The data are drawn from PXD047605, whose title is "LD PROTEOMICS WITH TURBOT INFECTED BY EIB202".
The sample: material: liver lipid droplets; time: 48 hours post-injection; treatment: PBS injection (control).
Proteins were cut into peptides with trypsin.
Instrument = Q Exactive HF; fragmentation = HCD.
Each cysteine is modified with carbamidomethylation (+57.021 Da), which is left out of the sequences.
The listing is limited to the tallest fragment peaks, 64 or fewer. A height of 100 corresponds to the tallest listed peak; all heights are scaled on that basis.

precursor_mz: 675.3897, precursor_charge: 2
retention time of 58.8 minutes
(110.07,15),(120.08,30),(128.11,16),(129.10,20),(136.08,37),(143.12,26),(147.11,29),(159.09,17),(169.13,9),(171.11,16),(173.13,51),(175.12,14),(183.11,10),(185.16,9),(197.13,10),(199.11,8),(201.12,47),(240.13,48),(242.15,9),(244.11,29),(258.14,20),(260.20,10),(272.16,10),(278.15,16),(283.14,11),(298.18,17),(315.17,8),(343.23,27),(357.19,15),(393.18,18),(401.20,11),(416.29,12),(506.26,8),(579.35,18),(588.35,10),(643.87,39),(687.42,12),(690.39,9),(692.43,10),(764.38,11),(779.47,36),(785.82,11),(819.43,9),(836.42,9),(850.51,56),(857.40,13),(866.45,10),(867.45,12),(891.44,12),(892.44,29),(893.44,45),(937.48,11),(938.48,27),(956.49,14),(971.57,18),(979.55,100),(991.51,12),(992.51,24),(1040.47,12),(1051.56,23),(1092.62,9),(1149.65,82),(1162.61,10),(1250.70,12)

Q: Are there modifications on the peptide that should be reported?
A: No, none to report.

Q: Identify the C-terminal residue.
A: That is lysine (K).

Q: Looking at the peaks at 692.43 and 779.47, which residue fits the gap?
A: With a residue mass of 87.03, serine (S) matches the gap of 87.04.

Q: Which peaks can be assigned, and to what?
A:
147.11,y1 +K
260.20,y2 +L
416.29,y4 +GV
579.35,y5 +Y
692.43,y6 +L
779.47,y7 +S
850.51,y8 +A
979.55,y9 +E
1092.62,y10 +I
1149.65,y11 +G
1250.70,y12 +T
201.12,b2 +VT
258.14,b3 +G
991.51,b10
129.10,y1-H2O
183.11,b2-H2O
240.13,b3-H2O
173.13,a2
143.12,GI-CO internal
171.11,GI internal
272.16,TGI internal
401.20,TGIE internal
136.08,Imm-Y

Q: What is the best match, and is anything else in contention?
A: {"VTGIEASLYGVLK": "99%"}
Apparently also in the isolation window: TPVIAGGIFVMDK (2+), giving b2 199.11, b3 298.18, y3 393.18, y8 866.45, y9 937.48